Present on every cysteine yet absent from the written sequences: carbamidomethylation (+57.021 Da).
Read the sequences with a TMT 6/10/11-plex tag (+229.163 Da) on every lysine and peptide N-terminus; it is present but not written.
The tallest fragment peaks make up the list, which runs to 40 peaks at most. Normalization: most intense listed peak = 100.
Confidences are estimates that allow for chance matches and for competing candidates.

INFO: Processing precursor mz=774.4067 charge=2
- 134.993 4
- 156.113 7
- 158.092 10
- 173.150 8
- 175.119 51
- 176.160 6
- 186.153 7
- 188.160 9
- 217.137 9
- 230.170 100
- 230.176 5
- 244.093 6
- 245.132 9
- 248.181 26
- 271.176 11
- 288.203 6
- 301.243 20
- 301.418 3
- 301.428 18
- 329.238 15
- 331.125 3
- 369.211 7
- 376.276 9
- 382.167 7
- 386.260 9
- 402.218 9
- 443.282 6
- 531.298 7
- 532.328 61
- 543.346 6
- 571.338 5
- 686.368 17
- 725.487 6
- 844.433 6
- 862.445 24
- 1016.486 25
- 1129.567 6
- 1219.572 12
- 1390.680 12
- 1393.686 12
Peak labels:
y1-NH3 158.092
y1 175.119
int. LM-CO 217.137
whole tag 230.170
int. QD 244.093
int. LM 245.132
y2-NH3 271.176
y2 288.203
a1 301.243
b1 329.238
int. QDS 331.125
b2 386.260
y3-NH3 402.218
b3 443.282
y4 532.328
a4 543.346
b4 571.338
b5 686.368
b7 844.433
y8 862.445
b9 1016.486
b10 1129.567
y12 1219.572
Best candidate: VGGQDSAGDLMIR
Posterior probability: 0.99
Calculated mass: 1546.7976 Da | Explained intensity: 73% | Bonds covered: 10 of 12 | From protein: Contactin-4 (Cntn4, Q69Z26) | Residues: 552-564 | Measured neutral mass: 1546.799 Da | Order not fixed by the main ion series: S6-A7, G8-D9

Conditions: The sample was prepared from Mus musculus. Recorded for this sample: run type: fraction series; material: hippocampus; time: 12 months of age; extract: RIPA-insoluble fraction (8 M urea, 2% SDS); tmt mix: wild type and N40K transgenic; fraction: 35. The digest was prepared with trypsin. Acquired on Q Exactive HF with HCD.